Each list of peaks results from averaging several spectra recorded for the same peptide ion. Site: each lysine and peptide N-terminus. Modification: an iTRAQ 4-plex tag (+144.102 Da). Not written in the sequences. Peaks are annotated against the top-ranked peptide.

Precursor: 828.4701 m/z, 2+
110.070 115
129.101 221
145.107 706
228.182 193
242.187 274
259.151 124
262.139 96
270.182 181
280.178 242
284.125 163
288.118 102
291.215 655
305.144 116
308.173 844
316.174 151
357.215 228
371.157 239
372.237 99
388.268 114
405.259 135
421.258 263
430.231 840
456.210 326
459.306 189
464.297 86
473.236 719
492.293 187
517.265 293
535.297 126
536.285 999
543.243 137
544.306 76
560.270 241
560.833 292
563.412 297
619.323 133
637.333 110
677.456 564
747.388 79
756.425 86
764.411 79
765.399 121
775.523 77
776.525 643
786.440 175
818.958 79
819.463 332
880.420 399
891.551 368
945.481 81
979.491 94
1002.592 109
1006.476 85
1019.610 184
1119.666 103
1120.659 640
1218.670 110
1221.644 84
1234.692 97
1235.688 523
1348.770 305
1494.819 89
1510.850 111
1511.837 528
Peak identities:
291.215,y1 +K
563.412,y2 +K
677.456,y3 +N
776.525,y4 +V
891.551,y5 +D
1019.610,y6 +Q
1120.659,y7 +T
560.833,y7++
1235.688,y8 +D
1348.770,y9 +I
308.173,b1 +Y
421.258,b2 +I
536.285,b3 +D
637.333,b4 +T
765.399,b5 +Q
880.420,b6 +D
979.491,b7 +V
1002.592,y6-NH3
1218.670,y8-NH3
619.323,b4-H2O
747.388,b5-H2O
280.178,a1
819.463,prec-H2O++
145.107,cleaved tag
What it could be:
  YIDTQDVNKK: 0.99
Explained intensity: 55%
Bond coverage: 9 of 9
Protein match: Serine-repeat antigen protein 5 (SERA5, Q9TY95)
Location: 936-945
Stretches of unproven order: none

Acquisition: The origin of the sample is Plasmodium falciparum. Fragmentation by HCD.